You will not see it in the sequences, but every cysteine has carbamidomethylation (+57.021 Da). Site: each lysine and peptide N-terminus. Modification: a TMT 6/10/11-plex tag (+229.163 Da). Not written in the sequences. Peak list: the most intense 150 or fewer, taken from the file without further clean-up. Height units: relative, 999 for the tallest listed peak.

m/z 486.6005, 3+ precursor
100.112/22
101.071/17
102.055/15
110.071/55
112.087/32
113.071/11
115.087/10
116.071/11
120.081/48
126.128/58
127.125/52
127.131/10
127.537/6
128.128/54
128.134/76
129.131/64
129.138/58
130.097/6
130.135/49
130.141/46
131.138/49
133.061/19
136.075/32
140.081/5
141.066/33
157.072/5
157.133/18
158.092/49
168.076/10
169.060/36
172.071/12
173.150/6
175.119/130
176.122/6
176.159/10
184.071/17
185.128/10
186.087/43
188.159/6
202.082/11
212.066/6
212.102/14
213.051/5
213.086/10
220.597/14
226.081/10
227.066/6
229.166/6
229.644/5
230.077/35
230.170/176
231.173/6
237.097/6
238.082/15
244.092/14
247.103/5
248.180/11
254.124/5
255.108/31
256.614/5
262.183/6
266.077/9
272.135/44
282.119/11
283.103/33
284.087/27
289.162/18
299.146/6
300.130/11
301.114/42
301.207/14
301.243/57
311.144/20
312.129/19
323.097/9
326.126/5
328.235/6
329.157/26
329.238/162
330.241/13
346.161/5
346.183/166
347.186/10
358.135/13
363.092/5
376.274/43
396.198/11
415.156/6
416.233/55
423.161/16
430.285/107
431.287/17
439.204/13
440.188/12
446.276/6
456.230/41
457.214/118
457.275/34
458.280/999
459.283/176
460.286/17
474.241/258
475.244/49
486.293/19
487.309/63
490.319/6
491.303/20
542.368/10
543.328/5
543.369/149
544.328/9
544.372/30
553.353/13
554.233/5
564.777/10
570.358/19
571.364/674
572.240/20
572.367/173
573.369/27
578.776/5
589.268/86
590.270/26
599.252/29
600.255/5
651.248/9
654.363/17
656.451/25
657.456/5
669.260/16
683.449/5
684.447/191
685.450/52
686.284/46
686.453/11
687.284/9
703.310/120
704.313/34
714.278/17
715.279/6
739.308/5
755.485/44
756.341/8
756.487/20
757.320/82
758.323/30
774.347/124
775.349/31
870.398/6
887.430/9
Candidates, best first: {"VEIIANDQGNR": "99%"}
PTMs: only the fixed ones
Monoisotopic mass: 1456.7837 Da
Mass error: -2.8 ppm
Backbone bonds with an ion: 10 of 10
Observed mass: 1456.780 Da
Order not shown by the fragments: none
Identified fragments: 101.07 [immonium Q] | 102.06 [immonium E] | 112.09 [immonium R-NH3] | 126.13 [tag reporter] | 127.13 [tag reporter] | 127.13 [tag reporter] | 128.13 [tag reporter] | 128.13 [tag reporter] | 129.13 [tag reporter] | 129.14 [tag reporter] | 130.14 [tag reporter] | 130.14 [tag reporter] | 131.14 [tag reporter] | 157.13 [internal-IA-CO] | 158.09 [y1-NH3] | 172.07 [internal-GN] | 175.12 [y1] | 176.12 [y1 13C] | 185.13 [internal-IA] | 186.09 [internal-AN] | 202.08 [internal-ND-CO] | 230.08 [internal-ND] | 230.17 [tag ion] | 231.17 [tag ion 13C] | 244.09 [internal-DQ] | 272.14 [y2-NH3] | 289.16 [y2] | 300.13 [internal-QGN] | 301.11 [internal-AND] | 301.24 [a1] | 329.16 [y3-NH3] | 329.24 [b1] | 330.24 [b1 13C] | 346.18 [y3] | 347.19 [y3 13C] | 358.14 [internal-NDQ] | 415.16 [internal-NDQG] | 430.29 [a2] | 431.29 [a2 13C] | 456.23 [y4-H2O] | 457.21 [y4-NH3] | 458.28 [b2] | 459.28 [b2 13C] | 460.29 [b2 13C2] | 474.24 [y4] | 475.24 [y4 13C] | 543.37 [a3] | 544.37 [a3 13C] | 553.35 [b3-H2O] | 571.36 [b3] | 572.24 [y5-NH3] | 572.37 [b3 13C] | 573.37 [b3 13C2] | 589.27 [y5] | 590.27 [y5 13C] | 656.45 [a4] | 657.46 [a4 13C] | 684.45 [b4] | 685.45 [b4 13C] | 686.28 [y6-NH3] | 686.45 [b4 13C2] | 687.28 [y6-NH3 13C] | 703.31 [y6] | 704.31 [y6 13C] | 755.49 [b5] | 756.34 [y7-H2O] | 756.49 [b5 13C] | 757.32 [y7-NH3] | 758.32 [y7-NH3 13C] | 774.35 [y7] | 775.35 [y7 13C] | 870.40 [y8-NH3] | 887.43 [y8]

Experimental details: The sample originates from Mus musculus. Streptavidin pull-down of p110δ-AviTag or control from lysates; in-gel trypsin digestion; TMT10plex labelling; high-pH reversed-phase fractionation; nLC-MS/MS on Q Exactive Plus with HCD. Experimental condition: material: CD4+ T cell blasts; extract: streptavidin affinity purification; mixed: p110δ-AviTag vs control pull-down, unstimulated vs TCR-stimulated. The peptides result from digestion with trypsin. Mass spectrometer: Q Exactive Plus. Fragmentation method: HCD.